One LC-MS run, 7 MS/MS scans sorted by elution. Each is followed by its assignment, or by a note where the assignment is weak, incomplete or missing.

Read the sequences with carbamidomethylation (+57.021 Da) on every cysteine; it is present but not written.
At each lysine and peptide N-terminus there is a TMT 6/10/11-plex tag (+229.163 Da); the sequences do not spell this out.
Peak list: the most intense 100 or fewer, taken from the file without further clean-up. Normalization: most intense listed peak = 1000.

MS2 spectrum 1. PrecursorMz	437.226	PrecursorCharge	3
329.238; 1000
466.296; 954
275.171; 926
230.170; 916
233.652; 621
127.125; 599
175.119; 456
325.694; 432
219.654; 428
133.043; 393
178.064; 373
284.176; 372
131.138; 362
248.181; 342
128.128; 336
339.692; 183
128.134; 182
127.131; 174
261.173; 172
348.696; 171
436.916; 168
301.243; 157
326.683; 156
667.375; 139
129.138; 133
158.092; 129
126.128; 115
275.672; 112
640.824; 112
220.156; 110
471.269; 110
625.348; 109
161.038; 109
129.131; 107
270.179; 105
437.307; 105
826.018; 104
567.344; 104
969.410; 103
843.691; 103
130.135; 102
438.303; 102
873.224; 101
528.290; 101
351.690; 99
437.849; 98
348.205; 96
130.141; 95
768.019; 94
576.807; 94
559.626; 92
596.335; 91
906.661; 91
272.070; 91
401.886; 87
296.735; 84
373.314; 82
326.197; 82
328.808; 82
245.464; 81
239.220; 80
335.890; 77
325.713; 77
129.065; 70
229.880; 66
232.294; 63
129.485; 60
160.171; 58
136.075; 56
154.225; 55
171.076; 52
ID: unassigned

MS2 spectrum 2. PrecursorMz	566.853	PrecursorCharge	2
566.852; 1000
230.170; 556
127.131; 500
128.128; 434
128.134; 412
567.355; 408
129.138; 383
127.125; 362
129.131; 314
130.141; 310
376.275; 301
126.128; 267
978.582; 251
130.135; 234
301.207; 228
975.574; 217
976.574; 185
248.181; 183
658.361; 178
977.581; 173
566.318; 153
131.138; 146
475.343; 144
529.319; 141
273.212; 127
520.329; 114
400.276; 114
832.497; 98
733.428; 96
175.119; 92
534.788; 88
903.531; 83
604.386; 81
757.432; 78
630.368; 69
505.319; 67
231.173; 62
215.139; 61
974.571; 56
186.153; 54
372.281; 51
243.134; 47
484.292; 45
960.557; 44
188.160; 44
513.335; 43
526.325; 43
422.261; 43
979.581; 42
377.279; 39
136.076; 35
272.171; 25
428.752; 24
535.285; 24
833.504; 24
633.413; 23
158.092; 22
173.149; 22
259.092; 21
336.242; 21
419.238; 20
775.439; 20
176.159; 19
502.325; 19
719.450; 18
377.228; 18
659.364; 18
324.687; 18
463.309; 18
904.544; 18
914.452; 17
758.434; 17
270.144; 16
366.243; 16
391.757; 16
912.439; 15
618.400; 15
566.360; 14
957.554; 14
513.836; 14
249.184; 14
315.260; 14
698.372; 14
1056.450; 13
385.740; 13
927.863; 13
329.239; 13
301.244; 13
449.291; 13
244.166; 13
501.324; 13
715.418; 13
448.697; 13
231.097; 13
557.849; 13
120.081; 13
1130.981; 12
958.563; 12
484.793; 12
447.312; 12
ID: unassigned

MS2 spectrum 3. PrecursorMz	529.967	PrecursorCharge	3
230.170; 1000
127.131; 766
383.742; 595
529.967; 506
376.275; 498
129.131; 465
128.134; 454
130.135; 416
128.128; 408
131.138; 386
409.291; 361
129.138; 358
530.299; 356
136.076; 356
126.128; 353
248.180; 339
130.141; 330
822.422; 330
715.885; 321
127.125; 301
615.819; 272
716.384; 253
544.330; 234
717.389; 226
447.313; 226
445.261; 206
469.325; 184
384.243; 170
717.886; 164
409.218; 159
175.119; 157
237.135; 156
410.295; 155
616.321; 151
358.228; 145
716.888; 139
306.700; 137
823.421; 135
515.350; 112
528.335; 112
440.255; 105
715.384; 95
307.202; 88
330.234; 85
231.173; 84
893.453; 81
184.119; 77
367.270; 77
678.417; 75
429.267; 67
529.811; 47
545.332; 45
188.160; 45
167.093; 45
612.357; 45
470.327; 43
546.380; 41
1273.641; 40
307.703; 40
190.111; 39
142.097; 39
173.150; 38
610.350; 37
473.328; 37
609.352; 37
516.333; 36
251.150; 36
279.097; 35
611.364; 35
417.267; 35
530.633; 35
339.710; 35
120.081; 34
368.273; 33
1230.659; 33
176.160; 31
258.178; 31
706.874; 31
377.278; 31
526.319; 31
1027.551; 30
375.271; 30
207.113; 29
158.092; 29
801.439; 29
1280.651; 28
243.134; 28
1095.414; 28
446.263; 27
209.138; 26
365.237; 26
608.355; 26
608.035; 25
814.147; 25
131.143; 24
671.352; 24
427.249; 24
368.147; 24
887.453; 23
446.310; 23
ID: QSVYDAYRK
Confidence in the match: 75%
Other possibilities: none found
Fragment matches:
- reporter, 126.128
- reporter, 127.125
- reporter, 127.131
- reporter, 128.128
- reporter, 128.134
- reporter, 129.131
- reporter, 129.138
- reporter, 130.135
- reporter, 130.141
- reporter, 131.138
- reporter, 131.143
- imm Y, 136.076
- cleaved tag, 230.170
- cleaved tag isotope, 231.173
- y2-NH3^2+, 258.178
- a1, 330.234
- y3-NH3^2+, 339.710
- b1, 358.228
- y1, 376.275
- y1 isotope, 377.278
- y4^2+, 383.742
- y4^2+ isotope, 384.243
- a2, 417.267
- b2-H2O, 427.249
- b2, 445.261
- b2 isotope, 446.263
- y2-NH3, 515.350
- a3, 516.333
- b3-H2O, 526.319
- precursor^3+, 529.967
- precursor^3+ isotope, 530.299
- precursor^3+ 2nd isotope, 530.633
- b3, 544.330
- b3 isotope, 545.332
- y3-NH3, 678.417
- b5, 822.422
- b5 isotope, 823.421
- b6, 893.453
- y6-NH3, 1027.551
- y8, 1230.659

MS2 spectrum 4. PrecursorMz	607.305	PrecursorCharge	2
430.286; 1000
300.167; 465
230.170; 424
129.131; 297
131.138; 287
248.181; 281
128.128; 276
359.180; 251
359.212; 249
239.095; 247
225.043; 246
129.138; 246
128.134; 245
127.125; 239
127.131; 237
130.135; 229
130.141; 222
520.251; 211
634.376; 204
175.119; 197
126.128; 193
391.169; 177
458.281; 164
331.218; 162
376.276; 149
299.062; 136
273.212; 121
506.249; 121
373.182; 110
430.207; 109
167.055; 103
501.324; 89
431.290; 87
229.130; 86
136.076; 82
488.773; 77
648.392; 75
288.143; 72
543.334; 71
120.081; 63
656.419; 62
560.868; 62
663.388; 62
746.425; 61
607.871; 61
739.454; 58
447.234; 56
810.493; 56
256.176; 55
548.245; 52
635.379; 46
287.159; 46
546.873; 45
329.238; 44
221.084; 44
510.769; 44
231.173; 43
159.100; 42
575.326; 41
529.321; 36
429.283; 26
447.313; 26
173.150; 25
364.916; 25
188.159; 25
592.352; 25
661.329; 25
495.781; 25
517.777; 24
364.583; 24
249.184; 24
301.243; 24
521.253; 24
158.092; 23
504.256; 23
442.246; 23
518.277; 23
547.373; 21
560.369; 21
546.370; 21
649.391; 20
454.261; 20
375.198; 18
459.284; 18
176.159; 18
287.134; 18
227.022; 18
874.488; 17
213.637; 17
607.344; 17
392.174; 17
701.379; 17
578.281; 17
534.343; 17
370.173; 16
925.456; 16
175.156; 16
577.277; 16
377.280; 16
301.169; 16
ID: no peptide assigned

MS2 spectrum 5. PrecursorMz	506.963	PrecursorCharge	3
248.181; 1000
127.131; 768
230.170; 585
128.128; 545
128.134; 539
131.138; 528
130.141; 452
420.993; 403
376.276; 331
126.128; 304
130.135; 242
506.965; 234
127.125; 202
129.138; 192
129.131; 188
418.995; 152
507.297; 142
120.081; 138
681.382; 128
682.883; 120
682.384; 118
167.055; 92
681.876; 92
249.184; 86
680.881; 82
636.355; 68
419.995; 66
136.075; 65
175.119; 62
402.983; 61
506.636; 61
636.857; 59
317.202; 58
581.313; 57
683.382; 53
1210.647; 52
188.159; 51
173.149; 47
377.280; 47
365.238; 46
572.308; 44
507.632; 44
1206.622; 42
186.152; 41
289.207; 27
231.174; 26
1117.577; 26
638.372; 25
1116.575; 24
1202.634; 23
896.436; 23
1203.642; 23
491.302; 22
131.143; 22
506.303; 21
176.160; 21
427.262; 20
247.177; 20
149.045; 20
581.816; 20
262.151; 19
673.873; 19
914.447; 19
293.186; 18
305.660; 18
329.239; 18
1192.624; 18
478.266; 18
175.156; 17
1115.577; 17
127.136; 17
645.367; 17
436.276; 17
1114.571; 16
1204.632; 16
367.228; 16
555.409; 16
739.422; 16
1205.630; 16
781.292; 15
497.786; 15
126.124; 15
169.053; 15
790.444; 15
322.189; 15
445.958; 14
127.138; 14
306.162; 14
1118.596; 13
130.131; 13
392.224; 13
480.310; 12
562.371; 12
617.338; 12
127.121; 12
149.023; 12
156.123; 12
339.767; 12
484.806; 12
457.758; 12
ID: no peptide assigned

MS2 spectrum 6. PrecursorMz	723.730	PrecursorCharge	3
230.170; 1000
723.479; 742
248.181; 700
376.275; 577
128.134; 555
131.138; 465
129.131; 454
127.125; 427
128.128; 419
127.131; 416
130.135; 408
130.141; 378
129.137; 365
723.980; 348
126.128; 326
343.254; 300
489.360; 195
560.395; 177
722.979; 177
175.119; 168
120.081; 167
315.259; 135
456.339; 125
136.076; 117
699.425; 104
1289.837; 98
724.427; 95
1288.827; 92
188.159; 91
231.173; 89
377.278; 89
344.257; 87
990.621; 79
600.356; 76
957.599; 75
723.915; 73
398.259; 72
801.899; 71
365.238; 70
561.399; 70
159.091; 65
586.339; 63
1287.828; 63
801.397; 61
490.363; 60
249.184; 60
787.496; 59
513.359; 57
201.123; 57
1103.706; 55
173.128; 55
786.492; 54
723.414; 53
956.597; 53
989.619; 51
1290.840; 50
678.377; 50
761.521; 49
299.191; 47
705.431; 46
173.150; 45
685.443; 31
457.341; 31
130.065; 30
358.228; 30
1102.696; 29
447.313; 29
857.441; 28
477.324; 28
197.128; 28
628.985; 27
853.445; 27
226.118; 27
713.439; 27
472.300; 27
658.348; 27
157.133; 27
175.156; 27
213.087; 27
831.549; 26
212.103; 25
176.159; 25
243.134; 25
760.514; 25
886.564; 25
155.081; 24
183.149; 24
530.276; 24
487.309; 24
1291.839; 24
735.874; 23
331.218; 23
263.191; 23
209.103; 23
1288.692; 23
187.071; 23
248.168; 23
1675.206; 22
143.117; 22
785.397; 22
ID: unknown

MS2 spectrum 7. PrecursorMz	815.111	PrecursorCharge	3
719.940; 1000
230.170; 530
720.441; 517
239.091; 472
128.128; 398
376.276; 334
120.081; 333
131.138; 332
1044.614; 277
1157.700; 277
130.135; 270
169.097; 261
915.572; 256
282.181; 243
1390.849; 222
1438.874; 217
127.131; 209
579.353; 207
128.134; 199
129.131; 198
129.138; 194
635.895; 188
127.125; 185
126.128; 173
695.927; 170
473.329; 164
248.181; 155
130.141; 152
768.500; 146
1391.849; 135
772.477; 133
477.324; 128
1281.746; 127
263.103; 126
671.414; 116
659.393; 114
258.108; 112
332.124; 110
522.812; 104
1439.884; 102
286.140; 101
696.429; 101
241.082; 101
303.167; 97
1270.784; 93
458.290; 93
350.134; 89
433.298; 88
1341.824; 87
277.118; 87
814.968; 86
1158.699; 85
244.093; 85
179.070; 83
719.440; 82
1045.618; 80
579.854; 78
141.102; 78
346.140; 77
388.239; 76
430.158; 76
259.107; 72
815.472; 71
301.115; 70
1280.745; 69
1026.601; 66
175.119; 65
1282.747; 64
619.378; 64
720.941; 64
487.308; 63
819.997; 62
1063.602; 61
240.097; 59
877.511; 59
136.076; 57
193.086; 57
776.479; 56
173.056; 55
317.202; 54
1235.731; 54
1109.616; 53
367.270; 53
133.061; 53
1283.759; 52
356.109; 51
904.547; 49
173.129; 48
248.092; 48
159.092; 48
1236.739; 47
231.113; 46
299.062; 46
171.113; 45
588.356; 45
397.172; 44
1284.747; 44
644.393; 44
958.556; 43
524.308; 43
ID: no confident match

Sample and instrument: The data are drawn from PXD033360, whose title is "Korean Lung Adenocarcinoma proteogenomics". Sample organism: Homo sapiens. Experimental condition: material: lung tissue; clinical group: never-smoker lung adenocarcinoma without EGFR or ALK alteration; extract: tryptic peptides, high-pH reversed-phase fraction, global proteome; fraction: 4. Peptides were produced with trypsin as the protease. Recorded with HCD fragmentation (instrument: Q Exactive).